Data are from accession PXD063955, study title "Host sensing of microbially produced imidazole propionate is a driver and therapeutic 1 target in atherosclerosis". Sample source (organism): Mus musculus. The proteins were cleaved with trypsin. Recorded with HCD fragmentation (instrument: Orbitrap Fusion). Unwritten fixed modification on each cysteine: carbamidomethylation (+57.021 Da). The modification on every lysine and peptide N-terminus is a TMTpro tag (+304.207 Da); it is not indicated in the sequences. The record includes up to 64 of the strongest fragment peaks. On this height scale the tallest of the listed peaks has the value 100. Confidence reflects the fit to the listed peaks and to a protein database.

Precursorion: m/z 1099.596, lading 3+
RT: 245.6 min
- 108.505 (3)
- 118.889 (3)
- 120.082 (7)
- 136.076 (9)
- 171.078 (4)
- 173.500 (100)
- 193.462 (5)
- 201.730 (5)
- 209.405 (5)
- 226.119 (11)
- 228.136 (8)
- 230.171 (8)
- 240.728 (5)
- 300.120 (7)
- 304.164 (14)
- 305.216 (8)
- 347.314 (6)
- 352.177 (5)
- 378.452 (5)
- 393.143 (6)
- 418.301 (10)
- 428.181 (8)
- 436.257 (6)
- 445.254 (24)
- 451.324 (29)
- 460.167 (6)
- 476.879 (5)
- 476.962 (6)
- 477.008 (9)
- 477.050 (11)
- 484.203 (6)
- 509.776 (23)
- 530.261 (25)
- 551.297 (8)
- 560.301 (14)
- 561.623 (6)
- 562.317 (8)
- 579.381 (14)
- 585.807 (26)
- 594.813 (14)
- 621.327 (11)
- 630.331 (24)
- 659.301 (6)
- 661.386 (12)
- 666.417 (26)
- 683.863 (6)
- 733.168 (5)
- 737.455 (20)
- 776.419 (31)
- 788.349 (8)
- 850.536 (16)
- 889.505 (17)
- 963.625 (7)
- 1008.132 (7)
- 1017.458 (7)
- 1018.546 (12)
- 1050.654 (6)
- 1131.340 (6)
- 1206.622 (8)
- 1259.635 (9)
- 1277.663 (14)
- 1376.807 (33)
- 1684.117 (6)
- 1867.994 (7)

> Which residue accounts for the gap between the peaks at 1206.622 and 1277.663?
The step is 71.041; alanine (A) has residue mass 71.037 and matches it.

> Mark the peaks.
451.324 = y1 | 579.381 = y2 | 666.417 = y3 | 737.455 = y4 | 850.536 = y5 | 963.625 = y6 | 1050.654 = y7 | 1376.807 = y11 | 562.317 = b2 | 661.386 = b3 | 776.419 = b4 | 889.505 = b5 | 1018.546 = b6 | 1206.622 = b8 | 1277.663 = b9 | 1259.635 = b9-H2O | 305.216 = intact tag

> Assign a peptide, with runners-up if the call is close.
EQVDLETSAVQSETVPASASLLASQK
Chance of being right: 99%
Alternatives: none in contention